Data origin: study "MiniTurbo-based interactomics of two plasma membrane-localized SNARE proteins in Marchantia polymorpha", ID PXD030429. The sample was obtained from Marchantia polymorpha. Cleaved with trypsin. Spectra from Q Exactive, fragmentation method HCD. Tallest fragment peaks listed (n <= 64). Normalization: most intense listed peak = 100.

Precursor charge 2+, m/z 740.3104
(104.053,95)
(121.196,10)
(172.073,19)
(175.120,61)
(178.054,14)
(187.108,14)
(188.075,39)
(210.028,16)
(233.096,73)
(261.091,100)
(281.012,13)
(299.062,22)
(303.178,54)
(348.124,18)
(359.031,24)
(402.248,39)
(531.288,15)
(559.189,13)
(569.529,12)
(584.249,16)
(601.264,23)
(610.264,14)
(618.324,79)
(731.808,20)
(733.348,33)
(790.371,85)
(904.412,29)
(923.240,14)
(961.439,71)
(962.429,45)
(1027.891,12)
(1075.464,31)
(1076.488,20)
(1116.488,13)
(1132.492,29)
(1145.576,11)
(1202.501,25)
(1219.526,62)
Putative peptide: MESGNGNGDSEVQR (confidence 99%)
Modified residues: none
Elemental formula: C55H90N20O26S
Error: +0.4 ppm
Bonds covered: 12 of 13
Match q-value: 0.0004
Precursor neutral mass: 1478.606 Da
Order taken from the database: M1-E2
Peak annotations: M immonium = 104.05, internal-GN = 172.07, y1 = 175.12, a2 = 233.10, b2 = 261.09, y2 = 303.18, b3 = 348.12, y3 = 402.25, y4 = 531.29, b6-NH3 = 559.19, y12-H2O²⁺ = 601.26, y12²⁺ = 610.26, y5 = 618.32, precursor-NH3²⁺ = 731.81, y6 = 733.35, y7 = 790.37, y8 = 904.41, y9 = 961.44, y10 = 1075.46, y11 = 1132.49, y12-NH3 = 1202.50, y12 = 1219.53